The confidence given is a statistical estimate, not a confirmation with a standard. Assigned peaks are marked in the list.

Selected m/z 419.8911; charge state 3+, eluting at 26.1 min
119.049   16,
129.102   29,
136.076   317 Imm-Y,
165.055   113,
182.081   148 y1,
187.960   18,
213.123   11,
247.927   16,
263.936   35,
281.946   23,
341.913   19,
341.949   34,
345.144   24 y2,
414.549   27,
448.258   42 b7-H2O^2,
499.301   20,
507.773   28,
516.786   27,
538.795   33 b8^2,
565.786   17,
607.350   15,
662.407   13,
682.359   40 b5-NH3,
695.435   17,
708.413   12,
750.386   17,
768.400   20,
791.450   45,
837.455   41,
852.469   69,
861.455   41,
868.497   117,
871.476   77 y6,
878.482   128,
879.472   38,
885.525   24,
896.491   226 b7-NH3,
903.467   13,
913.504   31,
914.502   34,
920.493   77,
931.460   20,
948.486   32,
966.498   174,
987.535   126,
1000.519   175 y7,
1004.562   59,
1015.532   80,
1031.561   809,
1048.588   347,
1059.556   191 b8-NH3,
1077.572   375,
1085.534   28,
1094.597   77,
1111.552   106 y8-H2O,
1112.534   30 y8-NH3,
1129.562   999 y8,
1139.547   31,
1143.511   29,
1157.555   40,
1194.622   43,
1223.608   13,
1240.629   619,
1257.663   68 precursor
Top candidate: KEERRITYY (0.99)
Modified residues: none
Monoisotopic mass: 1256.6513 Da
Error: +0.1 ppm
Bonds covered: 5 of 8
Residues the ladder does not order: R4-T7

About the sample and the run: The biological source of the sample is Homo sapiens. Experimental condition: strain: C8166; material: T cell line cells; treatment: uninfected; extract: HLA class I-bound peptides (W6/32 immunoprecipitation). Peptides analyzed as is, no protease digest. Instrument = Orbitrap Fusion Lumos.